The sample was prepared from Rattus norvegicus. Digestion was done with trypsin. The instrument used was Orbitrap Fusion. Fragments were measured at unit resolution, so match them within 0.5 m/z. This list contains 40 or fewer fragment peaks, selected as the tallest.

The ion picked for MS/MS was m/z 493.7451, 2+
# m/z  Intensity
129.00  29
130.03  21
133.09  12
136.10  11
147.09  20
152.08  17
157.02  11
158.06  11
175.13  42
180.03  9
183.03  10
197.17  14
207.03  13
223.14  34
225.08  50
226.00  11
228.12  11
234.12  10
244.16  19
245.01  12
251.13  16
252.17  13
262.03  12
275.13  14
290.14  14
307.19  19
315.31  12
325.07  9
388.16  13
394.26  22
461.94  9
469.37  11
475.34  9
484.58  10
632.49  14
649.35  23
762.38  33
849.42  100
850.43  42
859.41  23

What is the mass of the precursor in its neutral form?
The calculation (m/z − 1.00728) × 2 returns 985.476 Da.

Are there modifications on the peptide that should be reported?
Yes, it carries carbamidomethylation on C5.

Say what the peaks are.
* 849.42 = y7
* 225.08 = b2
* 175.13 = y1
* 850.43 = y7 M+1
* 762.38 = y6
* 649.35 = y5
* 244.16 = y2-18
* 197.17 = a2
* 207.03 = b2-18
* 262.03 = y2
* 158.06 = y1-17
* 157.02 = y1-18

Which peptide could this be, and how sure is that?
HSLNC[+57.0215]LSR
Match confidence: almost certain, 99%

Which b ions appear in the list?
b2.

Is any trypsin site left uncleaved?
No missed sites.